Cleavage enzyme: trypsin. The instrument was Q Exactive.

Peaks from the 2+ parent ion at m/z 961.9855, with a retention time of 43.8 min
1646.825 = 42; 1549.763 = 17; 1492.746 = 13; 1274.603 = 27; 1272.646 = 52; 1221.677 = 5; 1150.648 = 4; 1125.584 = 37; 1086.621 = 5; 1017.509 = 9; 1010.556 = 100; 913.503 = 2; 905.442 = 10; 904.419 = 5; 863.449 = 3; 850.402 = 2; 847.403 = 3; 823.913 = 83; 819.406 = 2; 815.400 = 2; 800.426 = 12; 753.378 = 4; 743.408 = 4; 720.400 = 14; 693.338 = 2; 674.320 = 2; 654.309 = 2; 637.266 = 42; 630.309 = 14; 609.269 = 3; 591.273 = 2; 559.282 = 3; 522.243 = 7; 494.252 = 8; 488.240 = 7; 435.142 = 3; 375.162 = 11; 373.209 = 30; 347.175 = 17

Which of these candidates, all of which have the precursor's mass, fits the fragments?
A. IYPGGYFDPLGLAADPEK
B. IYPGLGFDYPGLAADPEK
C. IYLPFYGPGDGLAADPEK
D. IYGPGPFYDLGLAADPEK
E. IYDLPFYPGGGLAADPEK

It is A, IYPGGYFDPLGLAADPEK.

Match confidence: 99%
Peak labels: y3 373.21; y4 488.24; y5 559.28; y6 630.31; internal-PGGYFD 637.27; y7 743.41; y8 800.43; y16-NH3++ 815.40; y16++ 823.91; y17++ 905.44; y9 913.50; y10 1010.56; y11 1125.58; y12 1272.65; y14 1492.75; y15 1549.76; y16 1646.83